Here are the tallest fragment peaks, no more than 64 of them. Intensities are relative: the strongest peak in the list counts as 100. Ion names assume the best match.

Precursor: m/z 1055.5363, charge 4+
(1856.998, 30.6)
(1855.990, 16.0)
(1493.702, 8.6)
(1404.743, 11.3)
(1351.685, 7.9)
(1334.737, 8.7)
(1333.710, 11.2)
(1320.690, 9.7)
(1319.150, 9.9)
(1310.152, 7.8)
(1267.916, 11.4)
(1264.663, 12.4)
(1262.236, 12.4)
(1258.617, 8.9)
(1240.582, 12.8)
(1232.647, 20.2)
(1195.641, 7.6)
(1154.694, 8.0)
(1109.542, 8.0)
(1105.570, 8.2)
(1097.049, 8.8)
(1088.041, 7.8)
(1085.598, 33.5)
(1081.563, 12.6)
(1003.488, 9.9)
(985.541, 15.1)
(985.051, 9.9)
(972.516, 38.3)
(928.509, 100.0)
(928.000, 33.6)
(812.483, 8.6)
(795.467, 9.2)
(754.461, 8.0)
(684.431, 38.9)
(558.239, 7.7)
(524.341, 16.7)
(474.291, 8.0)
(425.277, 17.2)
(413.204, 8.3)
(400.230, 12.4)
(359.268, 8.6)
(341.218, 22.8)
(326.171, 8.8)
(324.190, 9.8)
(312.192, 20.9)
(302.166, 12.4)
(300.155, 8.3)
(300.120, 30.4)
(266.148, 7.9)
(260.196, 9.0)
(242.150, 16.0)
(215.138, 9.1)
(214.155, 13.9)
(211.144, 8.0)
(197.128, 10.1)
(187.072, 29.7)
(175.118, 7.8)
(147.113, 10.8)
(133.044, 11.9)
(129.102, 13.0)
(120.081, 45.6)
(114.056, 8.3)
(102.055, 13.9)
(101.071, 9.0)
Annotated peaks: 101.071 a1+, 120.081 imm(F), 129.102 y1-H2O+, 133.044 imm(C(cam)), 147.113 y1+, 214.155 a2+, 242.150 b2+, 260.196 y2+, 324.190 b3-NH3+, 326.171 int PLD, 341.218 b3+, 359.268 y3+, 474.291 y4+, 684.431 y6+, 795.467 y7-NH3+, 812.483 y7+, 972.516 y8+, 1085.598 y9+, 1097.049 b20-NH3++, 1105.570 b20++, 1232.647 y10+, 1319.150 b25-H2O++, 1333.710 y11+, 1404.743 b13+
Candidate sequences:
- QLVLSTGYLSDNIFTHFVSSFIAGGC[+57.0215]ATFLC[+57.0215]QPLDVLK | highly likely, 90%
PTMs: carbamidomethylation on C26 and carbamidomethylation on C31
Elemental formula: C193H296N46O56S2
Monoisotopic mass: 4218.1170 Da
Error: -0.2 ppm
Source protein: Mitochondrial dicarboxylate carrier (Slc25a10, Q9QZD8)
Location: 186-223
Precursor neutral mass: 4218.116 Da
Residues the ladder does not order: Q1-L2, L4-I13, F14-S20, F21-A27, P33-L34
Probable second peptide in the scan: TPLLVLDEAELLPPALLDELHDLLQPQR (3+, m/z 1054.59): 175.118 y1+, 312.192 b3+, 400.230 y3+, 425.277 b4+, 524.341 b5+

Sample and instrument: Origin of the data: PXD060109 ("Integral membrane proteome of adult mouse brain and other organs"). The biological material was derived from Mus musculus. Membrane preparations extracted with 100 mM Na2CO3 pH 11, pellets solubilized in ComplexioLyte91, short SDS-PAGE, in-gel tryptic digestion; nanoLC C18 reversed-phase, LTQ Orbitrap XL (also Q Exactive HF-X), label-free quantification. The digest was prepared with trypsin.